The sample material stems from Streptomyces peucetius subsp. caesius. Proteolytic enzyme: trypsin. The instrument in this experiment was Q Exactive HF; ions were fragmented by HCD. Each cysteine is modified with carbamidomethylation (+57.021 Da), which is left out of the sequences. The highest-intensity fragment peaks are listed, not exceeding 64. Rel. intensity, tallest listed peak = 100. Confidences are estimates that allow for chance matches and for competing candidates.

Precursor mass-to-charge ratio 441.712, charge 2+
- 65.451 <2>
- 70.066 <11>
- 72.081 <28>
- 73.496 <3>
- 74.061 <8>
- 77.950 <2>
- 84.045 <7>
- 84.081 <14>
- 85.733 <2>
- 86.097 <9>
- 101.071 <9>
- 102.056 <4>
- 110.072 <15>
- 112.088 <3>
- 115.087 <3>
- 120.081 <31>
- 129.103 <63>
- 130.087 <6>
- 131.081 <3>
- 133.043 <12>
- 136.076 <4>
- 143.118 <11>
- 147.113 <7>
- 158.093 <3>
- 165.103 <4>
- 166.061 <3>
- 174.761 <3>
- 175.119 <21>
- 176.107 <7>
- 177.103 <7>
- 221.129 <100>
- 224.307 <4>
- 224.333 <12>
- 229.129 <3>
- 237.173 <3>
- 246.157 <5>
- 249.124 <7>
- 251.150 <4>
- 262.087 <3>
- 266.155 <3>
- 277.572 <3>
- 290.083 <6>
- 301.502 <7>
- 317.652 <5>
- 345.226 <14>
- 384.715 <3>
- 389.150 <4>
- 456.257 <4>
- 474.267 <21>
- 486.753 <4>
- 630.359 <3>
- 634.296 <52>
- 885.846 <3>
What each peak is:
175.119,y1+
246.157,y2+
345.226,y3+
474.267,y4+
634.296,y5+
317.652,y5++
249.124,b2+
158.093,y1-NH3+
229.129,y2-NH3+
456.257,y4-H2O+
74.061,a1+
221.129,a2+
262.087,internal-CE-CO
290.083,internal-CE
389.150,internal-CEV
72.081,Imm-V
84.045,Imm-E-H2O
102.056,Imm-E
112.088,Imm-R-NH3
120.081,Imm-F
133.043,Imm-C(cam)
Likeliest peptide: TFCEVAR [secure]
Modified residues: only the fixed ones
Theoretical neutral mass: 881.4065 Da
Bonds covered: 5 of 6
Measured neutral mass: 881.409 Da
Order not shown by the fragments: T1-F2